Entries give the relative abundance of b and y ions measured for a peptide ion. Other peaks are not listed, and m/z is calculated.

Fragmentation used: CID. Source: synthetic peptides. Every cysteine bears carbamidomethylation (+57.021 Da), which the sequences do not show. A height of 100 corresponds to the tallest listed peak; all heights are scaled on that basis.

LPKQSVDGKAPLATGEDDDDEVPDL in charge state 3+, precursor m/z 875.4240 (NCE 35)
```
(247.129; 1) <y2+>
(327.203; 1) <b6++>
(339.239; 1) <b3+>
(344.182; 10) <y3+>
(413.227; 1) <b8++>
(443.250; 1) <y4+>
(467.298; 1) <b4+>
(477.274; 1) <b9++>
(512.793; 1) <b10++>
(554.330; 1) <b5+>
(561.319; 1) <b11++>
(572.293; 1) <y5+>
(617.861; 1) <b12++>
(653.380; 2) <b13++>
(653.398; 2) <b6+>
(687.320; 1) <y6+>
(703.904; 1) <b14++>
(732.414; 1) <b15++>
(768.425; 3) <b7+>
(796.936; 1) <b16++>
(802.346; 1) <y7+>
(825.446; 1) <b8+>
(854.449; 1) <b17++>
(900.413; 1) <y17++>
(911.963; 1) <b18++>
(917.373; 1) <y8+>
(928.923; 2) <y18++>
(953.541; 1) <b9+>
(969.476; 1) <b19++>
(986.437; 1) <y19++>
(1024.579; 1) <b10+>
(1026.990; 2) <b20++>
(1032.400; 1) <y9+>
(1035.971; 1) <y20++>
(1079.487; 1) <y21++>
(1091.511; 4) <b21++>
(1121.631; 1) <b11+>
(1141.045; 100) <b22++>
(1161.443; 1) <y10+>
(1189.572; 1) <b23++>
(1207.564; 1) <y23++>
(1218.464; 1) <y11+>
(1234.715; 1) <b12+>
(1247.085; 1) <b24++>
(1305.753; 1) <b13+>
(1319.512; 1) <y12+>
(1390.549; 1) <y13+>
(1406.800; 1) <b14+>
(1503.633; 1) <y14+>
(1600.686; 1) <y15+>
(1671.723; 1) <y16+>
(1856.840; 1) <y18+>
```

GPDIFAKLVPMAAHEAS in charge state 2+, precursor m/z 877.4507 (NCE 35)
```
(270.108; 2) <b3+>
(306.130; 1) <y3+>
(383.193; 2) <b4+>
(407.182; 1) <y8++>
(443.188; 8) <y4+>
(471.276; 1) <b9++>
(513.258; 1) <y10++>
(514.226; 4) <y5+>
(530.261; 3) <b5+>
(577.305; 1) <y11++>
(585.263; 4) <y6+>
(585.323; 4) <b11++>
(601.298; 7) <b6+>
(612.824; 1) <y12++>
(656.360; 1) <b13++>
(686.358; 2) <y13++>
(716.303; 4) <y7+>
(724.890; 24) <b14++>
(729.393; 6) <b7+>
(742.900; 8) <y14++>
(789.411; 78) <b15++>
(800.414; 3) <y15++>
(813.356; 98) <y8+>
(824.929; 80) <b16++>
(842.477; 23) <b8+>
(848.940; 5) <y16++>
(912.424; 19) <y9+>
(941.545; 100) <b9+>
(1025.508; 16) <y10+>
(1038.598; 2) <b10+>
(1153.603; 12) <y11+>
(1169.639; 6) <b11+>
(1224.641; 10) <y12+>
(1240.676; 10) <b12+>
(1311.713; 23) <b13+>
(1371.709; 7) <y13+>
(1448.772; 1) <b14+>
(1484.793; 1) <y14+>
(1577.814; 1) <b15+>
(1599.820; 1) <y15+>
```

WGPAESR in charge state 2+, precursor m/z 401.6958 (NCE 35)
```
(175.119; 3) <y1+>
(244.108; 34) <b2+>
(262.151; 75) <y2+>
(280.145; 100) <y5++>
(308.656; 2) <y6++>
(341.161; 2) <b3+>
(391.194; 7) <y3+>
(412.198; 2) <b4+>
(462.231; 5) <y4+>
(541.241; 7) <b5+>
(559.283; 77) <y5+>
(616.305; 26) <y6+>
(628.273; 1) <b6+>
```

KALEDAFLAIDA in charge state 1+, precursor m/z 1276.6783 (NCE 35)
```
(389.203; 1) <y4+>
(442.266; 1) <b4+>
(502.287; 1) <y5+>
(557.293; 6) <b5+>
(628.330; 4) <b6+>
(649.356; 1) <y6+>
(720.393; 1) <y7+>
(775.398; 12) <b7+>
(835.420; 1) <y8+>
(888.483; 31) <b8+>
(959.520; 51) <b9+>
(964.462; 1) <y9+>
(1072.604; 100) <b10+>
(1077.546; 1) <y10+>
(1148.583; 1) <y11+>
(1187.631; 52) <b11+>
```

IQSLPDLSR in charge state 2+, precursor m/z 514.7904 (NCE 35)
```
(175.119; 1) <y1+>
(242.150; 41) <b2+>
(262.151; 2) <y2+>
(294.161; 3) <y5++>
(329.182; 10) <b3+>
(350.703; 1) <y6++>
(375.235; 4) <y3+>
(394.219; 1) <y7++>
(442.266; 12) <b4+>
(458.248; 10) <y8++>
(490.262; 1) <y4+>
(539.319; 1) <b5+>
(587.315; 67) <y5+>
(654.346; 1) <b6+>
(700.399; 15) <y6+>
(767.430; 1) <b7+>
(787.431; 100) <y7+>
(854.462; 1) <b8+>
(915.489; 1) <y8+>
```

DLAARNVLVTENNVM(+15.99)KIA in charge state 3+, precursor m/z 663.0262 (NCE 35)
```
(203.139; 1) <y2+>
(229.118; 1) <b2+>
(264.150; 1) <b5++>
(289.173; 1) <y5++>
(300.155; 1) <b3+>
(321.172; 1) <b6++>
(331.234; 1) <y3+>
(346.194; 1) <y6++>
(371.193; 28) <b4+>
(403.215; 1) <y7++>
(427.248; 1) <b8++>
(467.737; 1) <y8++>
(476.782; 2) <b9++>
(478.269; 1) <y4+>
(518.261; 1) <y9++>
(527.294; 2) <b5+>
(527.306; 2) <b10++>
(567.795; 1) <y10++>
(577.338; 1) <y5+>
(591.828; 2) <b11++>
(624.337; 44) <y11++>
(641.337; 2) <b6+>
(648.849; 2) <b12++>
(691.381; 1) <y6+>
(705.870; 1) <b13++>
(740.405; 1) <b7+>
(755.405; 3) <b14++>
(805.424; 1) <y7+>
(808.943; 100) <y14++>
(828.922; 9) <b15++>
(844.462; 1) <y15++>
(853.489; 1) <b8+>
(934.466; 1) <y8+>
(936.522; 1) <y17++>
(949.512; 1) <b17++>
(952.557; 1) <b9+>
(1035.514; 1) <y9+>
(1053.605; 1) <b10+>
(1134.582; 1) <y10+>
(1182.648; 1) <b11+>
(1296.691; 1) <b12+>
(1346.735; 1) <y12+>
(1410.734; 1) <b13+>
(1460.778; 1) <y13+>
(1509.802; 1) <b14+>
```

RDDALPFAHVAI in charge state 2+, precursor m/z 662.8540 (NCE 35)
```
(203.139; 1) <y2+>
(272.135; 1) <b2+>
(302.207; 1) <y3+>
(329.190; 1) <y6++>
(334.672; 1) <b6++>
(387.162; 4) <b3+>
(408.206; 1) <b7++>
(439.266; 4) <y4+>
(443.725; 2) <b8++>
(458.199; 1) <b4+>
(510.303; 2) <y5+>
(512.254; 100) <b9++>
(527.290; 1) <y10++>
(561.788; 92) <b10++>
(571.283; 17) <b5+>
(584.803; 1) <y11++>
(597.307; 83) <b11++>
(668.336; 1) <b6+>
(754.425; 11) <y7+>
(815.405; 4) <b7+>
(867.509; 1) <y8+>
(886.442; 23) <b8+>
(938.546; 2) <y9+>
(1023.501; 4) <b9+>
(1053.573; 1) <y10+>
(1122.569; 1) <b10+>
(1168.600; 1) <y11+>
(1193.606; 1) <b11+>
```